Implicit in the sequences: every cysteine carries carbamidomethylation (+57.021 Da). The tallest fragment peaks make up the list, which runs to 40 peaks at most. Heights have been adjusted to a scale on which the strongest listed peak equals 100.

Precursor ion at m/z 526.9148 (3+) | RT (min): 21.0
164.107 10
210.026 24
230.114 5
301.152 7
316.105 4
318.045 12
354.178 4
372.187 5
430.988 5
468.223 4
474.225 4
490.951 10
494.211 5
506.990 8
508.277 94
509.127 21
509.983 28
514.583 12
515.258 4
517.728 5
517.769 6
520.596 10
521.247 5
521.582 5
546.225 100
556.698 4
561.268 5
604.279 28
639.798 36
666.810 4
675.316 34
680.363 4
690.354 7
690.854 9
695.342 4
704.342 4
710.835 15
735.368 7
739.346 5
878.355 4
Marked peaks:
ion	m/z
b3	230.11
b4	301.15
b5-H2O	354.18
b5	372.19
y14³⁺	474.23
b10²⁺	494.21
y11²⁺	604.28
y12²⁺	639.80
y13-NH3²⁺	666.81
y13²⁺	675.32
y7-NH3	704.34
y14²⁺	710.84
y15²⁺	739.35
Proposed peptides:
  TGAAASN[+0.9840]HFEGGGFVR: 70%
Precursor neutral mass: 1577.723 Da

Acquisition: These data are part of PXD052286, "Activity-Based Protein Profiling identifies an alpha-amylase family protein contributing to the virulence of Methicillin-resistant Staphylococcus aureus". The sample originates from Staphylococcus aureus. Recorded for this sample: strain: USA300 JE2; material: cells; medium: tryptic soy agar with 100 mM MgCl2; time: 24 h growth; extract: streptavidin enrichment of probe-labelled proteins. Enzymatic digestion was performed using trypsin. The peptide ions were fragmented by CID; the mass spectrometer was LTQ Orbitrap.